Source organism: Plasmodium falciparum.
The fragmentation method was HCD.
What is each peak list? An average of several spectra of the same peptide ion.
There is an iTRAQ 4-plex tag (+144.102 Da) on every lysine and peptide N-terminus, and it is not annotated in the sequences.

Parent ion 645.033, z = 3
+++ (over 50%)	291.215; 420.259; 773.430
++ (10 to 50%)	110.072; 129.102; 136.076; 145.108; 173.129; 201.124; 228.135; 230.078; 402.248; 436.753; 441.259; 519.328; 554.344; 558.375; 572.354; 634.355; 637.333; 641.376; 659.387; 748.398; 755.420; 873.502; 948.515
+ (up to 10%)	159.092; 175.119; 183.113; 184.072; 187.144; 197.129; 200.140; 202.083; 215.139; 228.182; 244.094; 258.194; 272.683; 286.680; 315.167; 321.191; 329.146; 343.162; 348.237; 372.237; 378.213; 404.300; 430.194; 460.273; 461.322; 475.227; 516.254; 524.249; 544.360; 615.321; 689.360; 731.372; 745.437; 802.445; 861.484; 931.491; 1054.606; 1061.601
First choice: INSLSNVLSLNDVEK (99%)
Modifications: only the fixed ones; Calculated mass: 1932.0771 Da; Backbone bonds with an ion: 13 of 14
Peak annotations: 291.215 (y1); 420.259 (y2); 519.328 (y3); 634.355 (y4); 748.398 (y5); 861.484 (y6); 948.515 (y7); 1061.601 (y8); 258.194 (b1); 372.237 (b2); 572.354 (b4); 659.387 (b5); 773.430 (b6); 402.248 (y2-H2O); 731.372 (y5-NH3); 931.491 (y7-NH3); 441.259 (b3-H2O); 554.344 (b4-H2O); 641.376 (b5-H2O); 755.420 (b6-H2O); 1054.606 (b9-H2O); 544.360 (a4); 745.437 (a6); 173.129 (internal SL-CO); 183.113 (internal SL-H2O); 184.072 (internal NS-H2O); 200.140 (internal LN-CO); 201.124 (internal SL); 202.083 (internal NS); 228.135 (internal LN); 230.078 (internal ND); 315.167 (internal NSL); 329.146 (internal NDV); 343.162 (internal LND); 430.194 (internal SLND); 145.108 (whole tag)